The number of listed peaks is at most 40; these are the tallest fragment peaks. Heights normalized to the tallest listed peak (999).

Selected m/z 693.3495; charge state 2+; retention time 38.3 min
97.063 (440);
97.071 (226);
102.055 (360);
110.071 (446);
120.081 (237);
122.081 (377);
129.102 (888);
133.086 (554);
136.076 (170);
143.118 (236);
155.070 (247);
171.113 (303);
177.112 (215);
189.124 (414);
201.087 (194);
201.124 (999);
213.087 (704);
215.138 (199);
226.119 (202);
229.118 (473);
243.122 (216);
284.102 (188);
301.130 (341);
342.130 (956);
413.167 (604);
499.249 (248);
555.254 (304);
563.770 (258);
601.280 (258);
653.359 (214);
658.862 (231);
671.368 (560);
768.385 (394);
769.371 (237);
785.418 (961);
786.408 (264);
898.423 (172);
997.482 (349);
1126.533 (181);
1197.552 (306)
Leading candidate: DLNKSINPDEAVA 0.99
Chemical formula: C58H96N16O23
Calculated monoisotopic mass: 1384.6834 Da
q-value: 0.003
Measured neutral mass: 1384.684 Da
Interpreted peaks: 102.055 is immonium E, 171.113 is y2-H2O, 189.124 is y2, 201.087 is internal EA, 201.124 is a2, 213.087 is internal PD, 229.118 is b2, 342.130 is internal PDE, 413.167 is internal PDEA, 499.249 is b9(2+), 555.254 is b10-NH3(2+), 563.770 is b10(2+), 601.280 is y6, 653.359 is b6-H2O, 671.368 is b6, 768.385 is b7-NH3, 785.418 is b7, 898.423 is y9-NH3, 997.482 is b9, 1126.533 is b10, 1197.552 is b11

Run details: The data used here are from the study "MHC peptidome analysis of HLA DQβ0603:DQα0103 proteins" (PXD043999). The material is from Homo sapiens. The sample: material: EBV-transformed B cell line, HLA-DQ peptidome. Was there a digestion step? No, the peptides were measured without protease treatment. How were the spectra acquired? On Q Exactive, using HCD.